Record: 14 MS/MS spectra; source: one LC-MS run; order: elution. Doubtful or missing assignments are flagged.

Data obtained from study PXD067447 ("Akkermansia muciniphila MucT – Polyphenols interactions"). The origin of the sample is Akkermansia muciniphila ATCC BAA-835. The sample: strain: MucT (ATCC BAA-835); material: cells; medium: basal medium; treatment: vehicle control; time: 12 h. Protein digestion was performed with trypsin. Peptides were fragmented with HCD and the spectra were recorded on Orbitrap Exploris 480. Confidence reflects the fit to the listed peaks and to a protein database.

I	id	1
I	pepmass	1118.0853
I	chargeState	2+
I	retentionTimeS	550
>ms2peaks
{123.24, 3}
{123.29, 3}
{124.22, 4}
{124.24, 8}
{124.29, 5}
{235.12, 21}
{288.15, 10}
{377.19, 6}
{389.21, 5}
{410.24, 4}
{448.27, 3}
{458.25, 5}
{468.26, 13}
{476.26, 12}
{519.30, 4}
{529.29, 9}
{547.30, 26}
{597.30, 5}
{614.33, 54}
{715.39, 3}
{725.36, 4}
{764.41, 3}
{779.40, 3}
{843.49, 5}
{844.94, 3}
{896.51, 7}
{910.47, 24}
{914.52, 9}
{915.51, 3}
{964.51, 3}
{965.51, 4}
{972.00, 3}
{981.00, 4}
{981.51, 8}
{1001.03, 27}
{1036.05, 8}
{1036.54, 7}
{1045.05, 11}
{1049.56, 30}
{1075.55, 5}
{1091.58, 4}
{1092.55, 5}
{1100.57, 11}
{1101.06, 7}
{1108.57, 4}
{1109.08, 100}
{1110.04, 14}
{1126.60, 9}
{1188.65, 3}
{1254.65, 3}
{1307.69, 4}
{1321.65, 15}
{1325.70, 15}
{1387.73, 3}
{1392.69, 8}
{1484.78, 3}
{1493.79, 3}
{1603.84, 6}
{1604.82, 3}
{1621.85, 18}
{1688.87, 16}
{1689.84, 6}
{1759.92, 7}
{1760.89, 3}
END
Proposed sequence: HPAAVAPAKAPDQAPAQPQNKQ (99%)
Chemical formula: C97H155N31O30 | Calculated monoisotopic mass: 2234.1556 Da | Precursor error: +0.2 ppm | Share of listed intensity explained: 84%
Explained peaks:
235.12: b2
288.15: b3-H2O
377.19: b4
389.21: y3
410.24: internal PAAVA
458.25: b5-H2O
468.26: internal PQNK
476.26: b5
519.30: a6
529.29: b6-H2O
547.30: b6
597.30: y5-NH3
614.33: y5
715.39: b8
725.36: y6-NH3
843.49: b9
844.94: y16^2
896.51: b10-H2O
910.47: y8
914.52: b10
965.51: y19^2
972.00: b20-H2O^2
981.00: b20^2
981.51: y9
1001.03: y20^2
1036.05: b21-H2O^2
1036.54: b21-NH3^2
1045.05: b21^2
1049.56: y21^2
1092.55: y10-NH3
1109.08: parent-H2O^2
1126.60: b12
1254.65: b13
1307.69: b14-H2O
1321.65: y12
1325.70: b14
1392.69: y13
1493.79: b16
1603.84: b17-H2O
1604.82: b17-NH3
1621.85: b17
1688.87: y16
1759.92: y17

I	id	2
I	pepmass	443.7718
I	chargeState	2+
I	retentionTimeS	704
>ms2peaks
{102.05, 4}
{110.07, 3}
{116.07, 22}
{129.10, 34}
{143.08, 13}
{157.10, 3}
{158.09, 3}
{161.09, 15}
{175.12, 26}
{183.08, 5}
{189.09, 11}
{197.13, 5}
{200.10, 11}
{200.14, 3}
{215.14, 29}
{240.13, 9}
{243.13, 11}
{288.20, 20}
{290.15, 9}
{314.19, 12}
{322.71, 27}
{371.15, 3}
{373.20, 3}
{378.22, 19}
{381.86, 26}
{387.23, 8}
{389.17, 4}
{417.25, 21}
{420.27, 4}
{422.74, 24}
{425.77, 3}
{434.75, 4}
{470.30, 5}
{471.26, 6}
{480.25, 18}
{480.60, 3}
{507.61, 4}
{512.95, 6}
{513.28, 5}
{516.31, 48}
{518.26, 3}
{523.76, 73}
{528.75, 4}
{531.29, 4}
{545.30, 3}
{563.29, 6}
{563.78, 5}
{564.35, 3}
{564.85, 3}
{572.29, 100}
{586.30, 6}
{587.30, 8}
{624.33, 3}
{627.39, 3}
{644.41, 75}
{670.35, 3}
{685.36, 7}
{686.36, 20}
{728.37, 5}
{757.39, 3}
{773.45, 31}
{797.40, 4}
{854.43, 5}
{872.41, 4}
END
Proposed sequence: LEKVEIR (99%)
Chemical formula: C39H71N11O12 | Calculated monoisotopic mass: 885.5284 Da | Precursor error: +0.8 ppm | Share of listed intensity explained: 39%
Explained peaks:
102.05: imm E
158.09: y1-NH3
175.12: y1
215.14: a2
243.13: b2
288.20: y2
314.19: y5-NH3^2
322.71: y5^2
378.22: y6-H2O^2
387.23: y6^2
417.25: y3
470.30: b4
516.31: y4
627.39: y5-NH3
644.41: y5
773.45: y6

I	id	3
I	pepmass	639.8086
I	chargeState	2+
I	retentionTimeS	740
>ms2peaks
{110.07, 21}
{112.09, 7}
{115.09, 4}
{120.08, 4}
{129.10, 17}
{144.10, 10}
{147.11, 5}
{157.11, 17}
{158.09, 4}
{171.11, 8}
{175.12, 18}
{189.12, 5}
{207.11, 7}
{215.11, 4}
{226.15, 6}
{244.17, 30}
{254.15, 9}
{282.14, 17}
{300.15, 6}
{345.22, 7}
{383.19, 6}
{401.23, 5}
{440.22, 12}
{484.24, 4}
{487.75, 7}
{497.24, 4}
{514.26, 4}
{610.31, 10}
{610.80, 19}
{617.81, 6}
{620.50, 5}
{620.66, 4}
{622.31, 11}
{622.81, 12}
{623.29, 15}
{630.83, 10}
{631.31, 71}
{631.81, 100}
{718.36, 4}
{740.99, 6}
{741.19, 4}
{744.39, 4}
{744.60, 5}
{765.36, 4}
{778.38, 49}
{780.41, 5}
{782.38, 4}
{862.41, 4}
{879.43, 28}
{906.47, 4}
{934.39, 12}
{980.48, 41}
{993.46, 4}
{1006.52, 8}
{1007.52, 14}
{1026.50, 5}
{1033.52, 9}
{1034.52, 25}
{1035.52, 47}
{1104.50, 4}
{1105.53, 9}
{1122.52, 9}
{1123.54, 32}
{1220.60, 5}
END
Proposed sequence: REVESCTELGR (90%)
Chemical formula: C50H87N17O20S | Calculated monoisotopic mass: 1277.6034 Da | Precursor error: -0.6 ppm | Share of listed intensity explained: 12%
Explained peaks:
112.09: imm R-NH3
157.11: y1-H2O
158.09: y1-NH3
175.12: y1
215.11: y2-NH3
345.22: y3
497.24: y9^2
514.26: b4
765.36: y7
934.39: b8
993.46: y9
1104.50: b10
1122.52: y10
Probably co-isolated: RPFPPGQHGMR [z=2] - b3 401.23, b7 780.41, y8 879.43, y9 1026.50, y10 1123.54

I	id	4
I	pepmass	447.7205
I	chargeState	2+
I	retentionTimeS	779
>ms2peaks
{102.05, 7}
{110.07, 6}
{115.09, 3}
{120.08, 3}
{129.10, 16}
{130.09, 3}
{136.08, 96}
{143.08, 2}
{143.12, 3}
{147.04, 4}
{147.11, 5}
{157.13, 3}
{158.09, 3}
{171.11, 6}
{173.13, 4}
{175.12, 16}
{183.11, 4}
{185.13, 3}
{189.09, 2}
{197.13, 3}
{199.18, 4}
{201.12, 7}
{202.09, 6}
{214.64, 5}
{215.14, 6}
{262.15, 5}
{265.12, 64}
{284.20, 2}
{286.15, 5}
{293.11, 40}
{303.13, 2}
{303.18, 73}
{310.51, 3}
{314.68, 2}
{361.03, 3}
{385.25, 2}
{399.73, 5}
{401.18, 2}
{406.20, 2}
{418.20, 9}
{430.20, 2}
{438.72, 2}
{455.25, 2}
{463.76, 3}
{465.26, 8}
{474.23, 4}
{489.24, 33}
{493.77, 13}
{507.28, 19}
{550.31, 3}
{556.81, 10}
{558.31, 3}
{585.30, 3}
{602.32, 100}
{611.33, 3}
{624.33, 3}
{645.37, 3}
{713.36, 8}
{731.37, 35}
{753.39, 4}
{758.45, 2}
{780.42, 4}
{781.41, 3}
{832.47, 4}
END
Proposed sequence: YELADQR (99%)
Chemical formula: C38H59N11O14 | Calculated monoisotopic mass: 893.4243 Da | Precursor error: +2.4 ppm | Share of listed intensity explained: 70%
Explained peaks:
102.05: imm E
136.08: imm Y
157.13: internal LA-CO
158.09: y1-NH3
175.12: y1
185.13: internal LA
265.12: a2
286.15: y2-NH3
293.11: b2
303.18: y2
401.18: y3-NH3
406.20: b3
418.20: y3
489.24: y4
585.30: y5-NH3
602.32: y5
713.36: y6-H2O
731.37: y6

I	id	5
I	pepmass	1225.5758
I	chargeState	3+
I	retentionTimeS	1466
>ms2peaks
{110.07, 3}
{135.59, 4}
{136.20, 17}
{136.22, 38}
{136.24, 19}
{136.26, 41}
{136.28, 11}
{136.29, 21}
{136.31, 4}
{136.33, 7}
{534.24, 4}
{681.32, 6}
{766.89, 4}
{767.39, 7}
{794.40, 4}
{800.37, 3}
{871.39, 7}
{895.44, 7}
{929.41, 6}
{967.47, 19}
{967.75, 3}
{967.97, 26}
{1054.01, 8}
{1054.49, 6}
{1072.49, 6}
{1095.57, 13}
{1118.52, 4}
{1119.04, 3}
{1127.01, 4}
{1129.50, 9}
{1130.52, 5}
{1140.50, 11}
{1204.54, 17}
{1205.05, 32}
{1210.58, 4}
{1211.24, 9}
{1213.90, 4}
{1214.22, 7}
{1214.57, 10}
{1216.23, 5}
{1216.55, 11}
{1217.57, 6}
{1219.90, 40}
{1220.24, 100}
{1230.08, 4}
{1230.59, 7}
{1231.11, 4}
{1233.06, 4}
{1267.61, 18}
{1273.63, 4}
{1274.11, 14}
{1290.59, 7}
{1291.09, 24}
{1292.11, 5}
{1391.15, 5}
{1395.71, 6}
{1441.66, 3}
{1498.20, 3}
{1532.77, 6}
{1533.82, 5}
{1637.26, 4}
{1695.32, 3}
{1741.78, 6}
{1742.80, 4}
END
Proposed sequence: RMPQTGEEAESPQKGDSWQHKGDTVTLFMNGGR (90%)
Chemical formula: C154H240N48O53S2 | Calculated monoisotopic mass: 3673.7002 Da | Precursor error: +1.5 ppm | Share of listed intensity explained: 55%
Explained peaks:
110.07: imm H
534.24: y5
681.32: y6
766.89: y14^2
767.39: y14^2 13C
794.40: y7
800.37: b7
871.39: b16^2
895.44: y8
929.41: b8
967.47: y17^2
967.97: y17^2 13C
1095.57: y10
1129.50: b10
1140.50: b20^2
1204.54: b21^2
1205.05: b21^2 13C
1210.58: y11
1219.90: parent-NH3^3
1220.24: parent-NH3^3 13C
1230.08: y22^2
1230.59: y22^2 13C
1233.06: b22^2
1267.61: y12
1273.63: y23^2
1290.59: b23^2
1395.71: y13
1441.66: b13
1532.77: y14
1637.26: y30-NH3^2
1741.78: b16

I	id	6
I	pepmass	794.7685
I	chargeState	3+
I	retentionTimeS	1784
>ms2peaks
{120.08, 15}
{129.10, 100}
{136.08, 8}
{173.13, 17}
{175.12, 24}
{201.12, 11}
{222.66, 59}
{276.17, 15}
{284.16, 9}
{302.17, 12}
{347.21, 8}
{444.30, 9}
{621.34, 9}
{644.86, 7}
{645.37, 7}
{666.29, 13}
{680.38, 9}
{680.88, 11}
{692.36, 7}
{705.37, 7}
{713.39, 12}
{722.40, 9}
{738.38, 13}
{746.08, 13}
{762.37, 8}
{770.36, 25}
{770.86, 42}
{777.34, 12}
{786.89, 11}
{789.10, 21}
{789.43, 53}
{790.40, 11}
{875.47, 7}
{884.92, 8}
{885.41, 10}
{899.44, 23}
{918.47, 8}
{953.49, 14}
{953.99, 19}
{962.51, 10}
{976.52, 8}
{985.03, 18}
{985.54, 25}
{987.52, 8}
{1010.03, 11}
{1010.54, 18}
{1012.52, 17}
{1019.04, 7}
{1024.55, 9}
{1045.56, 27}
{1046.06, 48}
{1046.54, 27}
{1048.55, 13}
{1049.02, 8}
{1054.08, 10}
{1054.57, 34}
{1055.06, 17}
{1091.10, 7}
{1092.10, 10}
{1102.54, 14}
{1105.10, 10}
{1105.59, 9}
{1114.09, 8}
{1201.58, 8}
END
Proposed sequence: FKALAVRNPYQAMAVYDRLR (90%)
Chemical formula: C108H172N32O27S | Calculated monoisotopic mass: 2381.2790 Da | Precursor error: +1.9 ppm | Share of listed intensity explained: 24%
Explained peaks:
120.08: imm F
136.08: imm Y
175.12: y1
222.66: y3^2
276.17: b2
347.21: b3
444.30: y3
644.86: b11^2
680.38: b12^2
680.88: b12^2 13C
705.37: y5-NH3
722.40: y5
875.47: y7-NH3
953.49: y16-NH3^2
953.99: y16-NH3^2 13C
1010.03: y17-NH3^2
1010.54: y17-NH3^2 13C

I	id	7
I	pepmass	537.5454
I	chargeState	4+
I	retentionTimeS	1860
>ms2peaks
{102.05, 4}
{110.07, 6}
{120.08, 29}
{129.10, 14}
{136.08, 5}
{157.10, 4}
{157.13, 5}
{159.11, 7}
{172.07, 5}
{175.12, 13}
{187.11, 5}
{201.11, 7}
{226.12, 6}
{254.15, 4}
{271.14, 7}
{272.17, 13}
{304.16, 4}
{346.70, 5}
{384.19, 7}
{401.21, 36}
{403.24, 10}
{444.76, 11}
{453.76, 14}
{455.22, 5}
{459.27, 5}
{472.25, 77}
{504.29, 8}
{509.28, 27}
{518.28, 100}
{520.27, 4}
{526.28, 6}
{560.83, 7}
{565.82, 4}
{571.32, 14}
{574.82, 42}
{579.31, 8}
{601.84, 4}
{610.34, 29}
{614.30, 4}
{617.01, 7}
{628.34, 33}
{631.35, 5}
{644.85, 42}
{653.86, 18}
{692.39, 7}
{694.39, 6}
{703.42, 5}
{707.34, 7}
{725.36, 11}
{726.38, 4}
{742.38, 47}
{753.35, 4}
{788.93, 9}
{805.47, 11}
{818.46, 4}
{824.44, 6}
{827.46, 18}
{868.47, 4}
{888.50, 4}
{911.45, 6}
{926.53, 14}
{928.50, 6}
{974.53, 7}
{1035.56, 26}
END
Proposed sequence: HDRGILLTEIASVNGVAPER (99%)
Chemical formula: C92H155N29O30 | Calculated monoisotopic mass: 2146.1495 Da | Precursor error: +1.4 ppm | Share of listed intensity explained: 78%
Explained peaks:
102.05: imm E
110.07: imm H
129.10: internal GV-CO
157.10: internal GV
159.11: internal SV-CO
172.07: internal NG
175.12: y1
187.11: internal SV
201.11: y3^2
271.14: internal VNG
304.16: y2
346.70: b6^2
384.19: y3-NH3
401.21: y3
403.24: b7^2
444.76: b8-H2O^2
453.76: b8^2
455.22: y4-NH3
472.25: y4
509.28: b9-H2O^2
518.28: b9^2
526.28: b15^3
565.82: b10-H2O^2
571.32: y5
574.82: b10^2
610.34: b11^2
628.34: y6
644.85: b12-H2O^2
653.86: b12^2
692.39: b6
694.39: b13-H2O^2
725.36: y7-NH3
742.38: y7
788.93: b15^2
805.47: b7
911.45: y9-NH3
1035.56: b9

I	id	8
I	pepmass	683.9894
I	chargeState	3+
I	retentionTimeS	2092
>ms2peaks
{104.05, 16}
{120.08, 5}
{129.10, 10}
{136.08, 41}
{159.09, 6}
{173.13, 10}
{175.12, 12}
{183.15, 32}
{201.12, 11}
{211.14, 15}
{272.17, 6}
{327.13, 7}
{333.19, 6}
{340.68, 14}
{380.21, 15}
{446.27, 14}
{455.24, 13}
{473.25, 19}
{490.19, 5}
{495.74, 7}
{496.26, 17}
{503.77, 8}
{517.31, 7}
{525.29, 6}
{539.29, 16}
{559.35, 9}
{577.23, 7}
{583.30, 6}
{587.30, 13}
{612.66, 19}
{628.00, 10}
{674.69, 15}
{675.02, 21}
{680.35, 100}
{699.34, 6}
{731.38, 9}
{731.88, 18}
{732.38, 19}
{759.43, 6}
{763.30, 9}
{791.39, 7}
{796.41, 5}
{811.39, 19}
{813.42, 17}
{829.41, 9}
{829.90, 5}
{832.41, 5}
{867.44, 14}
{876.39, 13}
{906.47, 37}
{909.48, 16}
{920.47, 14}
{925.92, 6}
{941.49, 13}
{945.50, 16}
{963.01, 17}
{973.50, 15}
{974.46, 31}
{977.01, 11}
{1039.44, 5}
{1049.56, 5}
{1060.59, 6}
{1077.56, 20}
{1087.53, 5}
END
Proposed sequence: ISPNDYSWIYMPSPSHR (99%)
Chemical formula: C93H132N24O27S | Calculated monoisotopic mass: 2048.9414 Da | Precursor error: +2.4 ppm | Share of listed intensity explained: 34%
Explained peaks:
104.05: imm M
136.08: imm Y
159.09: imm W
173.13: a2
175.12: y1
201.12: b2
327.13: internal PND
340.68: y6^2
496.26: y4
577.23: internal PNDYS
583.30: y5
680.35: y6
811.39: y7
974.46: y8
1087.53: y9

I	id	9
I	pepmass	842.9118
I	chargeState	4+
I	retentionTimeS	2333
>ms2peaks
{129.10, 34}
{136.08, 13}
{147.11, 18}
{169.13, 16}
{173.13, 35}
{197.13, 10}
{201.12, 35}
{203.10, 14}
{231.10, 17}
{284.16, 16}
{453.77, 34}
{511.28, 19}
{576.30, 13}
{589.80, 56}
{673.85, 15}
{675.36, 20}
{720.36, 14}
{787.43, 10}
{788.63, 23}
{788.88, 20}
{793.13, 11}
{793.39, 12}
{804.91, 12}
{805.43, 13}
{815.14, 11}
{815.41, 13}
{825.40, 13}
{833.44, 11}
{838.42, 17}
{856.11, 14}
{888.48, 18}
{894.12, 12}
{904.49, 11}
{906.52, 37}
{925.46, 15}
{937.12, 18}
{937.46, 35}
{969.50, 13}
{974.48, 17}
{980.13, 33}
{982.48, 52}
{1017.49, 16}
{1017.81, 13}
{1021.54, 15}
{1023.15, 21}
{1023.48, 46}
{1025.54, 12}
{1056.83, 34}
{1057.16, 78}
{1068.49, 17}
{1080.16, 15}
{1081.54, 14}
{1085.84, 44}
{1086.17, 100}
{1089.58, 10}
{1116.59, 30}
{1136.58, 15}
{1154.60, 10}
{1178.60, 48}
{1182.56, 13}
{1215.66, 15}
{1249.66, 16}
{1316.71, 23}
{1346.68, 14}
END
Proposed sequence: ISTEEEDEEEKLEAKMDILDDPVRMYLK (99%)
Chemical formula: C144H234N34O54S2 | Calculated monoisotopic mass: 3367.6051 Da | Precursor error: +3.9 ppm | Share of listed intensity explained: 54%
Explained peaks:
129.10: y1-H2O
136.08: imm Y
147.11: y1
173.13: a2
201.12: b2
284.16: b3-H2O
453.77: y7^2
511.28: y8^2
804.91: y13^2
838.42: parent-H2O^4
894.12: y22^3
904.49: y15^2
906.52: y7
937.12: y23^3
937.46: y23^3 13C
980.13: y24^3
1021.54: y8
1023.15: y25^3
1023.48: y25^3 13C
1025.54: y17^2
1056.83: y26^3
1057.16: y26^3 13C
1085.84: y27^3
1086.17: y27^3 13C
1089.58: y18^2
1136.58: y9
1249.66: y10

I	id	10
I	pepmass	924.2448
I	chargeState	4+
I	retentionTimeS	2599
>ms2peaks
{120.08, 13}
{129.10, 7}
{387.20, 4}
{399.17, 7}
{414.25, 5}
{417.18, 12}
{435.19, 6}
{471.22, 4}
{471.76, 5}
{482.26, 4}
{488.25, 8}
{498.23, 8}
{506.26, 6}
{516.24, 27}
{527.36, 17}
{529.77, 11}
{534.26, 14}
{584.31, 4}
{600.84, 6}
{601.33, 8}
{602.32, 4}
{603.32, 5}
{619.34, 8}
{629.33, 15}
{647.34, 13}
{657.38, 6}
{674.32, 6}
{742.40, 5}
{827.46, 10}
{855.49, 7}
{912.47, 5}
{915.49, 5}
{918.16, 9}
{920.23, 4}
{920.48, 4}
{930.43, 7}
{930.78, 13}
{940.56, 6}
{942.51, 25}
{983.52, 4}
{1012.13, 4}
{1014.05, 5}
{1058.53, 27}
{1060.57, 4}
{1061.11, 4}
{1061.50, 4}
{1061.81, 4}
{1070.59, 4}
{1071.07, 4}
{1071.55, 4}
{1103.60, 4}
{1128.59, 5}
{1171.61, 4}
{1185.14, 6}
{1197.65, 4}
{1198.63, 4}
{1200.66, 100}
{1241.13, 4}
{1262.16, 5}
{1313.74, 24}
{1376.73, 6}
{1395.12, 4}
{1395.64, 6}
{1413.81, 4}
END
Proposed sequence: FPVRGANLSPSAQNDLEVAKIMALIPDKDWNGVK (90%)
Chemical formula: C165H265N45O49S | Calculated monoisotopic mass: 3692.9349 Da | Precursor error: +4.1 ppm | Share of listed intensity explained: 28%
Explained peaks:
120.08: imm F
129.10: y1-H2O
471.22: internal QNDL
471.76: b9^2
498.23: internal PSAQN
529.77: y9^2
603.32: y5
742.40: b7
855.49: b8
918.16: y25^3
942.51: b9
1014.05: y18^2
1058.53: y9
1070.59: y19^2
1171.61: y10
1185.14: y21^2
1197.65: b12
1262.16: b24^2
1376.73: y25^2

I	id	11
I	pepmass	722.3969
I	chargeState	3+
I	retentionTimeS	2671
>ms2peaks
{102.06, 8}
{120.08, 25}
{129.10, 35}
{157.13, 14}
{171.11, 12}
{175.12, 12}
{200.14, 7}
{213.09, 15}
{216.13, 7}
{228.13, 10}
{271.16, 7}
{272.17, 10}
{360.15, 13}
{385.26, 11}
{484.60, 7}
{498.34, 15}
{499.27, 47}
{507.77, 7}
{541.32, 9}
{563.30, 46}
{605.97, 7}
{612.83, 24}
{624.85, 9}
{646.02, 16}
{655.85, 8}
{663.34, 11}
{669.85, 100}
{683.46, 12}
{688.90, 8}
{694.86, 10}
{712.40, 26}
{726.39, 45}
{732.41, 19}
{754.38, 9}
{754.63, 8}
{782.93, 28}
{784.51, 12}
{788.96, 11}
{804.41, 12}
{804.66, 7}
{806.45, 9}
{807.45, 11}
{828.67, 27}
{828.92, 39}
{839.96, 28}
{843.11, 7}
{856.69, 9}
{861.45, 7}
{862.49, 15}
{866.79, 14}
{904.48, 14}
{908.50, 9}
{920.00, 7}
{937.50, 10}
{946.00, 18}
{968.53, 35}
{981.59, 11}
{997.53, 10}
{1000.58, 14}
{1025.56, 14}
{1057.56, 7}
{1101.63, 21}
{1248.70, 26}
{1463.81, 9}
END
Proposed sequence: LADMNTLPQISPQAALNLVR (60%)
Explained peaks:
157.13: a2
175.12: y1
981.59: y9

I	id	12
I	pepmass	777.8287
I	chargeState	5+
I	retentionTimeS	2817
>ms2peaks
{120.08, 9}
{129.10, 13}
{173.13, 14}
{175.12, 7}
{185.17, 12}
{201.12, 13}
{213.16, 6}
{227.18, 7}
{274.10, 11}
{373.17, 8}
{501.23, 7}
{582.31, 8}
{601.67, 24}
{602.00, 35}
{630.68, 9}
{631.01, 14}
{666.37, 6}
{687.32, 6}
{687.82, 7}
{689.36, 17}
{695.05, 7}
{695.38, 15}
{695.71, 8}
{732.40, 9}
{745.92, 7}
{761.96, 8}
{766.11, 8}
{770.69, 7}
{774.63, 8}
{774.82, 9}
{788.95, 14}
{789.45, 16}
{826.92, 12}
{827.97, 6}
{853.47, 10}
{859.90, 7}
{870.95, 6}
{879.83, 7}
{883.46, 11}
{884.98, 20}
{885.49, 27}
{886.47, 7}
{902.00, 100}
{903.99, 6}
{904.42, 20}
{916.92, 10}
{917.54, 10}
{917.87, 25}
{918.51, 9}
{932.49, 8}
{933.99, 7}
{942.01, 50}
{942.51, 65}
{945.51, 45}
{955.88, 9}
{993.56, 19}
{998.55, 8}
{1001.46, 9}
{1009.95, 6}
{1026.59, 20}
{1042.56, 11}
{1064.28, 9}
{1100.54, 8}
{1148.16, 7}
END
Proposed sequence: ILLKLSGEALRSPGSMDNISPEIVARIAEEIAQAHR (90%)
Chemical formula: C168H286N50O53S | Calculated monoisotopic mass: 3884.0942 Da | Precursor error: +3.3 ppm | Share of listed intensity explained: 55%
Explained peaks:
175.12: y1
227.18: b2
274.10: internal SGE
582.31: y5
601.67: y16^3
602.00: y16^3 13C
630.68: y17^3
631.01: y17^3 13C
695.05: b20^3
695.38: b20^3 13C
732.40: y13^2
761.96: b15^2
788.95: y14^2
789.45: y14^2 13C
853.47: y15^2
884.98: b17^2
885.49: b17^2 13C
902.00: y16^2
942.01: b18^2
942.51: b18^2 13C
945.51: y17^2
998.55: b19^2

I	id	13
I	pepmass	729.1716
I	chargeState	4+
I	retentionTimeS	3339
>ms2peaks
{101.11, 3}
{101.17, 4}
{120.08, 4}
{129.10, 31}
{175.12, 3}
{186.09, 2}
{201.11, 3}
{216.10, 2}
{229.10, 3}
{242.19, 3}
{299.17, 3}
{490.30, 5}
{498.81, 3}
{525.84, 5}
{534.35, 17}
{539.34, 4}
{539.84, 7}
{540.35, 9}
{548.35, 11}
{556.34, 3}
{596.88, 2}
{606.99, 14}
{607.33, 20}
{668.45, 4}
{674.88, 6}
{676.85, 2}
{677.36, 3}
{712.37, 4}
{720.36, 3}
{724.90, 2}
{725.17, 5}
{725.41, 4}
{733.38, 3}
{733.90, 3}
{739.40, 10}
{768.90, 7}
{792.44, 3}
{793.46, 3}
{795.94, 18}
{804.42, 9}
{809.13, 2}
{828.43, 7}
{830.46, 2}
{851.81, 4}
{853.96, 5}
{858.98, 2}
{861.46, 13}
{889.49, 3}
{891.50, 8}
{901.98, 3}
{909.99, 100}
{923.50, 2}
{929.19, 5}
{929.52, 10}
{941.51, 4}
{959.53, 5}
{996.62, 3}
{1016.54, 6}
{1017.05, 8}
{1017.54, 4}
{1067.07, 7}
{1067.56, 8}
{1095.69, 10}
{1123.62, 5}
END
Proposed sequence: KIGQLKLTNVPMLEVLRFICSNAGLR (99%)
Chemical formula: C130H225N37O34S2 | Calculated monoisotopic mass: 2912.6456 Da | Precursor error: +4.0 ppm | Share of listed intensity explained: 67%
Explained peaks:
120.08: imm F
175.12: y1
186.09: internal GQ
201.11: internal PM-CO
216.10: internal TN
229.10: internal PM
242.19: b2
299.17: internal IGQ
490.30: b9-NH3^2
498.81: b9^2
539.34: b10-H2O^2
539.84: b10-NH3^2
540.35: b5
548.35: b10^2
596.88: b11^2
606.99: y16^3
607.33: y16^3 13C
668.45: b6
674.88: y12^2
724.90: parent-NH3^4
739.40: y13^2
795.94: y14^2
861.46: y15^2
891.50: y24^3
909.99: y16^2
929.19: y25^3
929.52: y25^3 13C
959.53: y17^2
996.62: b9
1016.54: y18^2
1017.05: y18^2 13C
1067.07: y19^2
1095.69: b10
1123.62: y20^2

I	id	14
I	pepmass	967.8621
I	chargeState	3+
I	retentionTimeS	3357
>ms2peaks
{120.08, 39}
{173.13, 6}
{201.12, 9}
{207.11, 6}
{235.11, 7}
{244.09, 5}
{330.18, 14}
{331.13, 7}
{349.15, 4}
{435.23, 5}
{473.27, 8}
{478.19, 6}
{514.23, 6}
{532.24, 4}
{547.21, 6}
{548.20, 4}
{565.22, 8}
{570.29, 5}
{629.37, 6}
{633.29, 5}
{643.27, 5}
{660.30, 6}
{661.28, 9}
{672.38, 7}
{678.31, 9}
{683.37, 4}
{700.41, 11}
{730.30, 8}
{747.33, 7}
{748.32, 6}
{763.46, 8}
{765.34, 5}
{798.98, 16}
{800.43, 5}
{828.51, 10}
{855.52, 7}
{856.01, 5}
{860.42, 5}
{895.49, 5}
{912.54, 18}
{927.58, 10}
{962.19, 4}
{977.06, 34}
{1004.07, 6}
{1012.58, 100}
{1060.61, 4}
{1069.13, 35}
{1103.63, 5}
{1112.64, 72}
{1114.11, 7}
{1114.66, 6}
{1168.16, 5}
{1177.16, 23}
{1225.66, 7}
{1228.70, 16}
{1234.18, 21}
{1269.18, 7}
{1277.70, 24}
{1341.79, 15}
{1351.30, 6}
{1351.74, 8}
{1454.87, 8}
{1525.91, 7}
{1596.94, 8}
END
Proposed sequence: LSFSNESIAENIAALIDSVVKARPASAK (99%)
Chemical formula: C127H213N35O42 | Calculated monoisotopic mass: 2900.5607 Da | Precursor error: +1.3 ppm | Share of listed intensity explained: 87%
Explained peaks:
120.08: imm F
173.13: a2
201.12: b2
207.11: internal SF-CO
235.11: internal SF
244.09: internal NE
330.18: b3-H2O
331.13: internal SNE
349.15: internal FSN
435.23: b4
473.27: y5
478.19: internal FSNE
532.24: b5-NH3
629.37: y6
660.30: b6-H2O
661.28: b6-NH3
678.31: b6
700.41: y7
747.33: b7-H2O
748.32: b7-NH3
763.46: y15^2
765.34: b7
798.98: y16^2
828.51: y8
855.52: y17^2
860.42: b8-H2O
912.54: y18^2
927.58: y9
962.19: parent-NH3^3
977.06: y19^2
1004.07: y20-NH3^2
1012.58: y20^2
1060.61: y21-NH3^2
1069.13: y21^2
1103.63: y22-H2O^2
1112.64: y22^2
1168.16: y23-H2O^2
1177.16: y23^2
1225.66: y24-NH3^2
1228.70: y12
1234.18: y24^2
1269.18: y25-NH3^2
1277.70: y25^2
1341.79: y13
1454.87: y14
1525.91: y15
1596.94: y16